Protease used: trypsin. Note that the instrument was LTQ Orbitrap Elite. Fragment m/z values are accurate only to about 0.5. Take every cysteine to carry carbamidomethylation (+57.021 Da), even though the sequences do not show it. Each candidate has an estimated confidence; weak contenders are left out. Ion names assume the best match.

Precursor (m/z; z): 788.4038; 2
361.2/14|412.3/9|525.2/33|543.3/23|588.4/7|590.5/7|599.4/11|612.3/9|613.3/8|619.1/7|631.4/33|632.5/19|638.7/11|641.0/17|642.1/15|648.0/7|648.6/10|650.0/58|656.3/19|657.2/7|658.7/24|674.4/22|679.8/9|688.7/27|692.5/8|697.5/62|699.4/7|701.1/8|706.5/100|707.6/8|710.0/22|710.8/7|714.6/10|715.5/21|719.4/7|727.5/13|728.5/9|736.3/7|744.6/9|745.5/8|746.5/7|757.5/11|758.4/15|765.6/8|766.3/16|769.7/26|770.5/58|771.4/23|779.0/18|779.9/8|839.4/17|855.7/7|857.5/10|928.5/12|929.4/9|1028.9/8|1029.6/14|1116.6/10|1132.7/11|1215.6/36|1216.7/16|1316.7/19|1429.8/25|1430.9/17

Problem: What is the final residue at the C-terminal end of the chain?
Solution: Q, that is, glutamine.

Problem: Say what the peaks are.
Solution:
b15-H2O++	706.5
b14-H2O++	650.0
b13	1215.6
y6-NH3	631.4
b15	1429.8
b14	1316.7
b15 isotope	1430.9
b9-H2O	839.4
b13 isotope	1216.7
a8	758.4
y3	361.2
b11	1029.6
b10	928.5
y12	1132.7
b12	1116.6
b9	857.5
b10 isotope	929.4
b6	612.3
b7	699.4
y7	719.4

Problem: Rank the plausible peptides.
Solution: KNNSPASSAATSVTIQ (very strong)

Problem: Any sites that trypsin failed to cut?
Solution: missed=1; after K1.

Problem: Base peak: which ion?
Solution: At m/z 706.5 the ion is b15-H2O++, which denotes the first 15 residues (KNNSPASSAATSVTI), charge 2+ after loss of water.